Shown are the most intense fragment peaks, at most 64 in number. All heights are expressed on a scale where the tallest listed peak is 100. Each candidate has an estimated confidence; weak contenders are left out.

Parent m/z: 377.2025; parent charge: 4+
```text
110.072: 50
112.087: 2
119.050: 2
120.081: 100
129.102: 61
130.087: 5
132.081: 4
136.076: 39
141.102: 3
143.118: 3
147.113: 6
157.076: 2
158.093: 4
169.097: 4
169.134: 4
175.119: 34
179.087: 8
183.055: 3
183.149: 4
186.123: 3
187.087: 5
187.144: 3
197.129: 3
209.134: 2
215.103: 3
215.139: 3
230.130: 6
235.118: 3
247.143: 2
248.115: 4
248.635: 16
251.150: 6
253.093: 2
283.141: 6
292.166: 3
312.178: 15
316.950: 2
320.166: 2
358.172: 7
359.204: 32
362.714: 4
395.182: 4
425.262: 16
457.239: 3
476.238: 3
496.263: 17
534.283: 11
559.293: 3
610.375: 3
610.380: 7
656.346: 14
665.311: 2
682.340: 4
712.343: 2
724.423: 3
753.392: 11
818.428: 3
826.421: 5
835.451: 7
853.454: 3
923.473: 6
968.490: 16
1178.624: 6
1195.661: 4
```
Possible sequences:
#1 FYKVDENGKIHR (99%)
Modified residues: none; Formula: C68H104N20O19; Precursor error: +1.5 ppm; Intensity explained: 56%; Bond coverage: 8 of 11; Precursor neutral mass: 1504.781 Da; Stretches of unproven order: F1-Y2, D5-E6, G8-K9
Ions assigned: y1 at 175.119, y2 at 312.178, y3 at 425.262, y5 at 610.380, y6 at 724.423, y6++ at 362.714, y8 at 968.490, y9++ at 534.283, y10 at 1195.661, y1-NH3 at 158.093, y7-H2O at 835.451, y8-NH3++ at 476.238, y10-NH3 at 1178.624, a2 at 283.141, parent++ at 753.392, int(GK) at 186.123, int(VD) at 215.103, int(IH) at 251.150, int(YK) at 292.166, immonium H at 110.072, immonium R-NH3 at 112.087, immonium F at 120.081, immonium Y at 136.076

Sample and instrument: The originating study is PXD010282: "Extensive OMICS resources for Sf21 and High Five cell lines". Species listed for the study: Spodoptera frugiperda and Trichoplusia ni. Sample conditions: strain: Sf21; material: cells; extract: tryptic peptides, high pH reversed-phase prefractionated; method: MaxQuant Andromeda peak list, HCD FTMS. Proteolysis was carried out with trypsin. These are deconvoluted peaks, so an ion of higher charge, the precursor included, can appear at its 1+ m/z.